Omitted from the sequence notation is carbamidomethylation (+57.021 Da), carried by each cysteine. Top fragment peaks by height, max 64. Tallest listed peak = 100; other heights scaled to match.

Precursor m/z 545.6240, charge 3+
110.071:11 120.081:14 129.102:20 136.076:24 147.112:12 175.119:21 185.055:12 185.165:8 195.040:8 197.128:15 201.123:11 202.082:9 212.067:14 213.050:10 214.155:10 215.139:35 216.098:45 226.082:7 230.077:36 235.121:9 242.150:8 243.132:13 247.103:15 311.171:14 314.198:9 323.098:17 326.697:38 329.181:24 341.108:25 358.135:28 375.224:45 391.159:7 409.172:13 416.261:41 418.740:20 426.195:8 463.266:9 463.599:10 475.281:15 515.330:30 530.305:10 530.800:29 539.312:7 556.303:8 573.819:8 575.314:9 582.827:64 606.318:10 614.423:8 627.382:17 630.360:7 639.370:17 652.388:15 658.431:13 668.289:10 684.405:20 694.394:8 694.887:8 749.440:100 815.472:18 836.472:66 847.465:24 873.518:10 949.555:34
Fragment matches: 175.12 [y1] | 416.26 [y4] | 515.33 [y5] | 652.39 [y6] | 326.70 [y6^2] | 749.44 [y7] | 375.22 [y7^2] | 836.47 [y8] | 418.74 [y8^2] | 949.56 [y9] | 475.28 [y9^2] | 539.31 [y10^2] | 582.83 [y11^2] | 639.37 [y12^2] | 230.08 [b2] | 358.14 [b3] | 530.31 [y10-H2O^2] | 530.80 [y10-NH3^2] | 573.82 [y11-H2O^2] | 630.36 [y12-H2O^2] | 694.39 [y13-H2O^2] | 694.89 [y13-NH3^2] | 212.07 [b2-H2O] | 213.05 [b2-NH3] | 341.11 [b3-NH3] | 202.08 [a2] | 201.12 [internal LS] | 214.16 [internal QL-CO] | 216.10 [internal SQ] | 242.15 [internal QL] | 311.17 [internal QLS-H2O] | 329.18 [internal QLS] | 110.07 [imm. H]
Peptide: DNQLSQLSPHVGALR, probability 99%
Modified residues: none
Elemental formula: C69H115N23O23
Theoretical neutral mass: 1633.8536 Da
Error: -2.1 ppm
Matched intensity: 67%
Backbone bonds with an ion: 11 of 14
Order taken from the database: D1-N2, G12-L14

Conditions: The analysed material came from Homo sapiens. Fragmentation by HCD.